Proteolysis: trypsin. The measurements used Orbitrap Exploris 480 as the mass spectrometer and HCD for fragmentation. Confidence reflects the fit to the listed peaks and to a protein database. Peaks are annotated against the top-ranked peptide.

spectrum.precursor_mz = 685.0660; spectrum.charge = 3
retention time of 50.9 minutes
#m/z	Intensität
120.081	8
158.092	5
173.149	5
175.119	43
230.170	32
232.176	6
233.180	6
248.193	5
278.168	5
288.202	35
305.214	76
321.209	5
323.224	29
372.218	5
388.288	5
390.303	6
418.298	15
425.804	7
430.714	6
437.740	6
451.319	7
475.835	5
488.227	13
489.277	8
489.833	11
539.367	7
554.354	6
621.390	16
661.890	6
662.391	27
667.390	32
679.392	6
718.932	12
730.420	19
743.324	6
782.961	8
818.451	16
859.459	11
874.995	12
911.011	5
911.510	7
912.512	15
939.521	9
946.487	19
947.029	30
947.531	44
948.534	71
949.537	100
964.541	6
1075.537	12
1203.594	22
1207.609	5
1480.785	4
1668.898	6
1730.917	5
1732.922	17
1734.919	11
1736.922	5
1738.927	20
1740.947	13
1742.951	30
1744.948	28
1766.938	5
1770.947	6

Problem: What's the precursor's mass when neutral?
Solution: With 1.00728 as the proton mass, (m/z − 1.00728) × 3 = 2052.176 Da.

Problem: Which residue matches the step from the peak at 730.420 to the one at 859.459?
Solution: A difference of 129.039 is observed; it matches glutamate (E), residue mass 129.043.

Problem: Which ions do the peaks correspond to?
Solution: 175.119 [y1 +R] | 489.277 [y4 +SQV] | 730.420 [y6 +LQ] | 859.459 [y7 +E] | 946.487 [y8 +S] | 1075.537 [y9 +Q(+0.98)] | 1203.594 [y10 +Q] | 818.451 [y11++ +K(+304.21)] | 418.298 [b1 +(+304.21)-L] | 425.804 [b2++ +K(+304.21)] | 489.833 [b3++ +Q] | 554.354 [b4++ +Q(+0.98)] | 662.391 [b6++ +SE] | 718.932 [b7++ +L] | 782.961 [b8++ +Q] | 158.092 [y1-NH3] | 390.303 [a1] | 679.392 [precursor-NH3+++] | 305.214 [intact tag]

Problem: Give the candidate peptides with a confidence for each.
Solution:
- (+304.21)-LK(+304.21)QQ(+0.98)SELQSQVR [99%]

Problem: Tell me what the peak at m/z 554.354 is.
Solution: The ion b4++ gives the peak at m/z 554.354; it corresponds to the first 4 residues (LKQQ), charge 2+.

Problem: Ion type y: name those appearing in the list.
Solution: y1, y4, y6, y7, y8, y9, y10 and y11.

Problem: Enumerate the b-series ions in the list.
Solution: b1, b2, b3, b4, b6, b7 and b8.

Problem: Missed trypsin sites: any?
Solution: 1, namely after K2.